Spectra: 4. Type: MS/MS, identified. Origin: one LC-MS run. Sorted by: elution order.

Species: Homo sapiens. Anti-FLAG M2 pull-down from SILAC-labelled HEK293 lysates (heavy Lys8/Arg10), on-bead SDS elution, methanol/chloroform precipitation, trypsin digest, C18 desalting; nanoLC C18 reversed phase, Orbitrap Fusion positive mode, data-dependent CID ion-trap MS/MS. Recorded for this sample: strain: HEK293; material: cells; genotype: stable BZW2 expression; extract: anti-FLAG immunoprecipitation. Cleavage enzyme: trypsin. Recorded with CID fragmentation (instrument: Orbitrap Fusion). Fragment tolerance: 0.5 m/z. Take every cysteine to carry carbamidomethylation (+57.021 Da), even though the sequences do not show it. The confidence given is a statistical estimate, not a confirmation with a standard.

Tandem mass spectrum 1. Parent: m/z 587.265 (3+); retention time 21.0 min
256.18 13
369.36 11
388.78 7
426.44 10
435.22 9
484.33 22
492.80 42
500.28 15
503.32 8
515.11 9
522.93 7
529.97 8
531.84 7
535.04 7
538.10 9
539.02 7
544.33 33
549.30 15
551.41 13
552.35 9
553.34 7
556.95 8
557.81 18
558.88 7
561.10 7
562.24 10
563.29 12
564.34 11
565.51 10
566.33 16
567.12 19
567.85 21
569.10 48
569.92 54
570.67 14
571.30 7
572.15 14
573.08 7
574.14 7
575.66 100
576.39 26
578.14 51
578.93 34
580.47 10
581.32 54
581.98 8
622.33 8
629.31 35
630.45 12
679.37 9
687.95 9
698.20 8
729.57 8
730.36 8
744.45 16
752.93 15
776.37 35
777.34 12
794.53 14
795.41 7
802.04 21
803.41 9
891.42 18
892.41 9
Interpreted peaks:
256.18  y2
369.36  y3 or b8-H2O^2
388.78  y6^2
435.22  b9^2
492.80  b10^2
500.28  y4
503.32  y8^2
522.93  y9-H2O^2
531.84  y9^2
566.33  b11^2 or b6-H2O
581.32  p-H2O^3
629.31  y5
630.45  y5 isotope
698.20  b7
752.93  b14^2
776.37  y6
777.34  y6 isotope
803.41  b15^2
891.42  y7
892.41  y7 isotope
Ranked matches:
  SQHSSGNGNDFEMITK(+8) (0.99)
Formula: C65[13C]6H110N20[15N]2O28S; Protein match: Translocation protein SEC62 (SEC62, Q99442); Measured neutral mass: 1758.773 Da

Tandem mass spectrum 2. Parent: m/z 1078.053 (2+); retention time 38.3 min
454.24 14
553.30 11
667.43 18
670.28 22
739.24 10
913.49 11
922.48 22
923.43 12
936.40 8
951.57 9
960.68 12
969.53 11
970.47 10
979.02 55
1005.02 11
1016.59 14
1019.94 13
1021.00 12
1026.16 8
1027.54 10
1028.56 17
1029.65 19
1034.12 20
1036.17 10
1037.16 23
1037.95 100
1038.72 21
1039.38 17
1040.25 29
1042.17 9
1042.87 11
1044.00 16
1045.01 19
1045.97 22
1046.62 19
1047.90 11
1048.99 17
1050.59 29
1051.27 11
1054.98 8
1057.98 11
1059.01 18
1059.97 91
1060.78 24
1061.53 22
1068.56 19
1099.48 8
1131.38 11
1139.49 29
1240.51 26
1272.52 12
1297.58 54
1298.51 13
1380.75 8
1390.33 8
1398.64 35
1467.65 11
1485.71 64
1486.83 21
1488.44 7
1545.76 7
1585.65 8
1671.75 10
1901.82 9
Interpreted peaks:
454.24  y4
553.30  y5
667.43  y7
670.28  b7
913.49  y19-H2O^2
922.48  y19^2
923.43  y9
979.02  y20^2
1016.59  b11
1028.56  y21^2
1099.48  b12-H2O
1139.49  y11
1240.51  y12
1297.58  y13
1298.51  y13 isotope
1380.75  y14-H2O
1398.64  y14
1467.65  y15-H2O
1485.71  y15
1486.83  y15 isotope
1545.76  b16
1585.65  b17-NH3
1671.75  y17
1901.82  b20
Ranked matches:
  VVLGDSVSTGTTDQQGGVAEVK(+8) (0.99)
Formula: C83[13C]6H151N23[15N]2O36; Protein match: Guided entry of tail-anchored proteins factor CAMLG (CAMLG, P49069); Measured neutral mass: 2154.091 Da

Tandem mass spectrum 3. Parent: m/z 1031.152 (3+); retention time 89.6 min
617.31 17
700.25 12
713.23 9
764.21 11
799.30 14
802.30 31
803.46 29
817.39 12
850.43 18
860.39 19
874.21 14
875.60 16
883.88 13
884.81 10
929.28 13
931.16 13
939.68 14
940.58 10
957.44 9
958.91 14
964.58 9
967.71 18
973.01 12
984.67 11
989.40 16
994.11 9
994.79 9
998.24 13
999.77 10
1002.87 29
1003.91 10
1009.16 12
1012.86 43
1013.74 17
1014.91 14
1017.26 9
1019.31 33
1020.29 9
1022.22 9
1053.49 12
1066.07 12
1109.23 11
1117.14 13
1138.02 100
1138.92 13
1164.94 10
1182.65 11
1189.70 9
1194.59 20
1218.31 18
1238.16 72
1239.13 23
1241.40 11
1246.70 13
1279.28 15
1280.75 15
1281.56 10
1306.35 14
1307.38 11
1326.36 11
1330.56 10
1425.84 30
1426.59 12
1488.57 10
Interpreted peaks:
617.31  b5
713.23  y6
799.30  b7-H2O
802.30  y14^2
817.39  b7
860.39  y7
883.88  y15^2
989.40  y8
1066.07  y18^2
1138.02  y20^2
1238.16  y22^2
1246.70  b22^2
1425.84  b25^2
1488.57  b13
Ranked matches:
  FEQLVSIGSSYNYGNEDQAEFLCVVSK(+8) (0.90)
Formula: C130[13C]6H203N31[15N]2O47S; Protein match: BTB/POZ domain-containing protein KCTD5 (KCTD5, Q9NXV2); Measured neutral mass: 3090.434 Da

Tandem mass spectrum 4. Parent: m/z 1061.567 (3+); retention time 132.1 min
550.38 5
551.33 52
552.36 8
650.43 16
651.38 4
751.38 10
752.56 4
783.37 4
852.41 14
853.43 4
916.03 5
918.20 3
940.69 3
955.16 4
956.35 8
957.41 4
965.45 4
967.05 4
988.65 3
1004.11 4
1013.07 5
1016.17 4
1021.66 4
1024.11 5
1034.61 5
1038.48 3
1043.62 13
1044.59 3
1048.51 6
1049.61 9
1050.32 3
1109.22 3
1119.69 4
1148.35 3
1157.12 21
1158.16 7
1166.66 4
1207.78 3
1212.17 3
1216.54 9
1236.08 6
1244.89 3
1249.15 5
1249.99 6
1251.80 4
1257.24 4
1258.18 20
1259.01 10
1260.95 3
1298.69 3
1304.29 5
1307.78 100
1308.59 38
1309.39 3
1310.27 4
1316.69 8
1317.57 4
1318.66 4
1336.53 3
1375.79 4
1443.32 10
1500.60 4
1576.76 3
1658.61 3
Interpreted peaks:
551.33  y5
552.36  y5 isotope
650.43  y6
651.38  y6 isotope
751.38  y7
752.56  y7 isotope
783.37  b8-NH3
852.41  y8
853.43  y8 isotope
956.35  b10
957.41  b10 isotope
965.45  y9
1048.51  y10-H2O
1049.61  y10-NH3
1119.69  b11
1157.12  b22-H2O^2
1216.54  b23^2
1258.18  b24-H2O^2
1307.78  b25-H2O^2
1316.69  b25^2
1318.66  b13-NH3
1443.32  b28^2
1576.76  b16
Ranked matches:
  STLLSNLAGVYSEVAAYEFTTLTTVPGVIR(+10) (0.90)
Formula: C138[13C]6H230N30[15N]4O46; Protein match: Developmentally-regulated GTP-binding protein 1 (DRG1, Q9Y295); Measured neutral mass: 3181.679 Da